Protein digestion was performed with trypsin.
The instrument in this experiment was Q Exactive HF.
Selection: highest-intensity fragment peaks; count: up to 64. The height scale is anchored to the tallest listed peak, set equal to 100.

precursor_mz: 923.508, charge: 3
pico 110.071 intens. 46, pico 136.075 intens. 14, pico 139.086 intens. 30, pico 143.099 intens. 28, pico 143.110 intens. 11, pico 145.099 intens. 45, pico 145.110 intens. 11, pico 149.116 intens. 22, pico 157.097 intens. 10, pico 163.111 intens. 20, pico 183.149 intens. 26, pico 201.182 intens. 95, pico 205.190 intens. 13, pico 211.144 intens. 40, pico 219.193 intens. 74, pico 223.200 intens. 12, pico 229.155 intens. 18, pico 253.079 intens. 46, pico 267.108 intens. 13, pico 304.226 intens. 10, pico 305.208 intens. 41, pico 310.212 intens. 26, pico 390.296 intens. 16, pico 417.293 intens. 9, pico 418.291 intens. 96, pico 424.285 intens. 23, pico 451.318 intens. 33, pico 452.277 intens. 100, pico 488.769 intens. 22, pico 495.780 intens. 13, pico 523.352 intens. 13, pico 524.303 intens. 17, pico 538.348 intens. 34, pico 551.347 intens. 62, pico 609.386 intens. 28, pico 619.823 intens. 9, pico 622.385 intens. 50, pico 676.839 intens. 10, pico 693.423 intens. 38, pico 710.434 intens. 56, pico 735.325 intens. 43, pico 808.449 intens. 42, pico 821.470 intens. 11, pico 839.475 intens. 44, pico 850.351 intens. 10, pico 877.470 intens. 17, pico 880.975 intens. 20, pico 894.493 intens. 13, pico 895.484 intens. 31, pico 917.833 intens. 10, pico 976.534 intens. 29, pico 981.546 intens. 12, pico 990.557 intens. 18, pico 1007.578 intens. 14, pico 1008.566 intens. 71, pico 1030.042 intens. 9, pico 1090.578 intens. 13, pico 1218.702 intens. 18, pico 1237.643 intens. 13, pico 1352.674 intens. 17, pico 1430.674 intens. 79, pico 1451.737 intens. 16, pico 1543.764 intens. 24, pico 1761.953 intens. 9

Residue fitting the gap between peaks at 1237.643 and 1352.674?
The spacing of 115.031 matches aspartate (D), whose residue mass is 115.027.

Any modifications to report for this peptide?
Yes, the peptide has an iTRAQ 8-plex tag on the N-terminus, deamidation on N5 and an iTRAQ 8-plex tag on K20.

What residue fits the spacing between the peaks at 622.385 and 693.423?
It works out to 71.038, which fits alanine (A) (residue mass 71.037).

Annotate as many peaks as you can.
y1 +K[+304.2054]	451.318
y2 +S	538.348
y3 +A	609.386
y4 +T	710.434
y5 +E	839.475
y6 +H	976.534
y6++	488.769
y7 +N	1090.578
y8 +F	1237.643
y9 +D	1352.674
y9++	676.839
y10 +V	1451.737
y13++ +PLV	880.975
b1 +[+304.2054]-F	452.277
b2 +V	551.347
b3 +A	622.385
b4 +A	693.423
b5 +N[+0.9840]	808.449
b6 +S	895.484
b7 +L	1008.566
b9 +PL	1218.702
b16++	1030.042
y5-H2O	821.470
b6-H2O	877.470
b7-H2O	990.557
a1	424.285
a2	523.352
prec-NH3+++	917.833
int(LP-CO)	183.149
int(LP)	211.144
int(HE)	267.108
int(PLV)	310.212
int(PLVVD)	524.303
imm(H)	110.071

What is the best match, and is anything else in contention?
[+304.2054]-FVAAN[+0.9840]SLPLVVDFNHETASK[+304.2054], 99%

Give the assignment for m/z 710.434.
The signal at m/z 710.434 is annotated y4: the last 4 residues (TASK), charge 1+.

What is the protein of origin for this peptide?
Protein disulfide-isomerase (C7M84_022855, A0A423U5I3), residues 259 to 278 (other genes whose proteins hold it: 2).

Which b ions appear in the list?
b1, b2, b3, b4, b5, b6, b7, b9 and b16.